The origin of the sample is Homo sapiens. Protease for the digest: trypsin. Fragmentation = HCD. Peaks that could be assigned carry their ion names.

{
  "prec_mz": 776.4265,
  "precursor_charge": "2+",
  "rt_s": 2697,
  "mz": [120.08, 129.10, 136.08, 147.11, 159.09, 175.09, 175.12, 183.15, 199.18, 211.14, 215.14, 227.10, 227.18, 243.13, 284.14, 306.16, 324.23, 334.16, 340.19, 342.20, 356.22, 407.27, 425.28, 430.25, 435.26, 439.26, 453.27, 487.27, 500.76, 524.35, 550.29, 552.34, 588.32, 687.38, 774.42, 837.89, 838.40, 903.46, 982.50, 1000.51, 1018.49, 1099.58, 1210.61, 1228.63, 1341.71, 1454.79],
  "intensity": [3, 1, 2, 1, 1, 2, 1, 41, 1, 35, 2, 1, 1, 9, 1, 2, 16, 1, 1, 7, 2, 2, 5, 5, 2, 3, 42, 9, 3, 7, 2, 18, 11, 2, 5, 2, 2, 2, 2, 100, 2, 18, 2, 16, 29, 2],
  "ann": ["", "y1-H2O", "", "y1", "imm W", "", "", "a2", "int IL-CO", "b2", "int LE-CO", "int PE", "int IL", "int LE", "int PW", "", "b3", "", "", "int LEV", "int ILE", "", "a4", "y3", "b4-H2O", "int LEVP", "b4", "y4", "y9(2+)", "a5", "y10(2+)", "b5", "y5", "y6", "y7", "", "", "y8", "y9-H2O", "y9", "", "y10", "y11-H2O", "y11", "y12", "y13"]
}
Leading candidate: PILEVPESVTGPWK (99%)
Calculated monoisotopic mass: 1550.8344 Da
Precursor error: +2.6 ppm
Matched intensity: 95%
Measured neutral mass: 1550.838 Da
Order taken from the database: P12-W13